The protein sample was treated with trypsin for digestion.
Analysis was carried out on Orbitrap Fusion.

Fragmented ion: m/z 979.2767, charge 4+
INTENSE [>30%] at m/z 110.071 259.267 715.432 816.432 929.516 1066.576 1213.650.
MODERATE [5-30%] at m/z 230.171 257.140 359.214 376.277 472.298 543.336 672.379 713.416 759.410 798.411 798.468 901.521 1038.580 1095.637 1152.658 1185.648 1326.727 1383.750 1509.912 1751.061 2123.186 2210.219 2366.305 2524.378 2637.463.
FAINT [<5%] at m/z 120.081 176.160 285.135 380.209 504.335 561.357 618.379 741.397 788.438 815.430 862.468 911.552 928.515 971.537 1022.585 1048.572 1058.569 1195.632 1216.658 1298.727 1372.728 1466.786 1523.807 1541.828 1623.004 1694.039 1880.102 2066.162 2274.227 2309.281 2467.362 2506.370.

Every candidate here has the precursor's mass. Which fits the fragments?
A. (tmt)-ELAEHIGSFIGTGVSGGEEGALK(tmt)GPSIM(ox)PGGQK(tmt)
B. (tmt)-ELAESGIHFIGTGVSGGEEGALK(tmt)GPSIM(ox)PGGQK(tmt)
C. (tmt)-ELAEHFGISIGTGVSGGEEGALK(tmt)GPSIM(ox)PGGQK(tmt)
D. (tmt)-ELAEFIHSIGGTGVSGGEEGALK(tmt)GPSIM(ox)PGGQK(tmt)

Choice B, (tmt)-ELAESGIHFIGTGVSGGEEGALK(tmt)GPSIM(ox)PGGQK(tmt).

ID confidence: confident, 99%
Identified fragments: b7 at 929.516, b8 at 1066.576, b6 at 816.432, H immonium at 110.071, y5 at 715.432, b9 at 1213.650, intact tag at 230.171, a7 at 901.521, y19-CH4SO at 2210.219, y10-CH4SO at 1152.658, a8 at 1038.580, y23-CH4SO at 2524.378, b4 at 672.379, a9 at 1185.648, y6-CH4SO at 798.468, b10 at 1326.727, b5 at 759.410, y14-CH4SO at 1751.061, y1 at 376.277, b3 at 543.336, y18-CH4SO at 2123.186, y11-CH4SO at 1509.912, y21-CH4SO at 2366.305, y9-CH4SO at 1095.637, y24-CH4SO at 2637.463, b2 at 472.298, b1 at 359.214, b11 at 1383.750, int(HF-CO) at 257.140, b12-H2O at 1466.786, y15-CH4SO at 1880.102, a10 at 1298.727, b8-H2O at 1048.572, y22-CH4SO at 2467.362, b13-H2O at 1523.807, y12-CH4SO at 1623.004, int(HF) at 285.135, b5-H2O at 741.397, y10 at 1216.658, y3 at 561.357, b13 at 1541.828, y17-CH4SO at 2066.162, y4 at 618.379, y19 at 2274.227, y2 at 504.335, y20-CH4SO at 2309.281, b9-H2O at 1195.632, a6 at 788.438, F immonium at 120.081, y13-CH4SO at 1694.039, y7-CH4SO at 911.552, y6 at 862.468